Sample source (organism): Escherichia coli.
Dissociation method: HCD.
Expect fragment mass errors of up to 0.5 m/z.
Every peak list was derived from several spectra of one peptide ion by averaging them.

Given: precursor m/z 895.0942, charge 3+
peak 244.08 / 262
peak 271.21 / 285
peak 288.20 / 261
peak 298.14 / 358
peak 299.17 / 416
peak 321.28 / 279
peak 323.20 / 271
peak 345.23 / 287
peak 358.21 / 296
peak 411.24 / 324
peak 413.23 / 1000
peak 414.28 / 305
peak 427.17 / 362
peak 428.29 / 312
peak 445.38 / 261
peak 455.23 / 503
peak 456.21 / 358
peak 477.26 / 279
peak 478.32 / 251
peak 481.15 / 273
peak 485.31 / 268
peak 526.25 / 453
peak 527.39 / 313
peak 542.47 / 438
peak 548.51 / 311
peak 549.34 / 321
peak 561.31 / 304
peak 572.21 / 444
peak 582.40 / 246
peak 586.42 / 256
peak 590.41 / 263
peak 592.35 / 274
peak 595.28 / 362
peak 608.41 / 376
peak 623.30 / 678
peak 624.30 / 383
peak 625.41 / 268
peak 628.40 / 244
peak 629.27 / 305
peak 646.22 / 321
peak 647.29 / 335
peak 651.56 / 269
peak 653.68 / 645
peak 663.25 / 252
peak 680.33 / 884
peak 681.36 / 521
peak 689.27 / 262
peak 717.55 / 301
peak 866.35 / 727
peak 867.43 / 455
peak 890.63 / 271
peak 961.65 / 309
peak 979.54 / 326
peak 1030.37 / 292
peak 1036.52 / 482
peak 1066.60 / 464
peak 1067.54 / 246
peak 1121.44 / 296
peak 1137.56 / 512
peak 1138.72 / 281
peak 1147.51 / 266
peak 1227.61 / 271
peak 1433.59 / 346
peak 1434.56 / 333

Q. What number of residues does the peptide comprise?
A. Its length is 29 residues.

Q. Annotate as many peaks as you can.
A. 244.08 is y3-NH3, 299.17 is b4-H2O, 455.23 is y5, 526.25 is y6, 623.30 is y7, 629.27 is b8-NH3, 646.22 is b8, 663.25 is y8-NH3, 680.33 is y8, 717.55 is b16(2+), 866.35 is y9, 867.43 is y9 isotope, 979.54 is y10, 1066.60 is y11, 1067.54 is y11 isotope, 1121.44 is b12, 1137.56 is y12, 1138.72 is y12 isotope, 1227.61 is y26(2+), 1433.59 is b16, 1434.56 is b16 isotope

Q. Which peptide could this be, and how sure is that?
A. TAGSSGANPFAC(+57.02)IAAGIASLWGPAHGGAN
Confidence in the match: almost certain